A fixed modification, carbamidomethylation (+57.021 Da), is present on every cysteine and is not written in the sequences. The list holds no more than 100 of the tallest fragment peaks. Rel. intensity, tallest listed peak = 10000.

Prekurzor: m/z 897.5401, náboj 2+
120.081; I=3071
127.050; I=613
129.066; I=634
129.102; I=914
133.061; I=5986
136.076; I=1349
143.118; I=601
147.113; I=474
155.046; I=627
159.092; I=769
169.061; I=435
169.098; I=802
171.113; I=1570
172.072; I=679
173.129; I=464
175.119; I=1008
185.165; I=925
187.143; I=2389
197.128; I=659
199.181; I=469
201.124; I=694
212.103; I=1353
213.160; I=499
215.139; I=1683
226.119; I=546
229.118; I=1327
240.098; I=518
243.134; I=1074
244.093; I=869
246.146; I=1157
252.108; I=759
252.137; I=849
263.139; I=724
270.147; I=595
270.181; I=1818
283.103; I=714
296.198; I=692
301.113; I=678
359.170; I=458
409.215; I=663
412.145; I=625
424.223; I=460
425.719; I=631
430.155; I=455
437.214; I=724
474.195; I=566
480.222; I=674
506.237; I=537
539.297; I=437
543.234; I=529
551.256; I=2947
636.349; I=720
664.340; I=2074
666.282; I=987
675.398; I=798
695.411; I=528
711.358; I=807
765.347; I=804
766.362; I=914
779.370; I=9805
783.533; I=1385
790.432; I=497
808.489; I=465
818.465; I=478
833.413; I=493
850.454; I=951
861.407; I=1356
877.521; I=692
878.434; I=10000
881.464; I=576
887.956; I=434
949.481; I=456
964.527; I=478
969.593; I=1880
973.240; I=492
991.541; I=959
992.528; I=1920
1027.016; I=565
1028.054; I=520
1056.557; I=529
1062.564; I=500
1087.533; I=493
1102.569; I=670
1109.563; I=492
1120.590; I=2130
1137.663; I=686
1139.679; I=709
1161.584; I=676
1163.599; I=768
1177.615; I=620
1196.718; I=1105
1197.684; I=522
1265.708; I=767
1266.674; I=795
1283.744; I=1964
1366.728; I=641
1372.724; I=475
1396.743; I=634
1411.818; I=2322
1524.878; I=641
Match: VAVLGASGGIGQ[+0.9840]PLSLLLK (90%)
PTMs: deamidation on Q12; Calculated monoisotopic mass: 1793.0662 Da; Explained intensity: 13%; Cleavages seen: 8 of 18; Protein match: Malate dehydrogenase, mitochondrial (MDH2, P40926); Position in protein: 27-45; Species: Homo sapiens; Precursor neutral mass: 1793.066 Da
Annotation: y(15)+ = 1411.818 | y(13)+ = 1283.744 | y(9)+ = 969.593 | b(3)+ = 270.181 | b(2)+ = 171.113 | y(7)+ = 783.533 | y(12)+ = 1196.718 | y(1)-H2O+ = 129.102 | y(16)+ = 1524.878 | a(2)+ = 143.118 | y(1)+ = 147.113

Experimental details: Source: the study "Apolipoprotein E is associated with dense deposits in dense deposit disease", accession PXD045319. Sample organism: Homo sapiens. Recorded for this sample: material: laser-microdissected glomeruli (FFPE kidney biopsy). Digest: trypsin.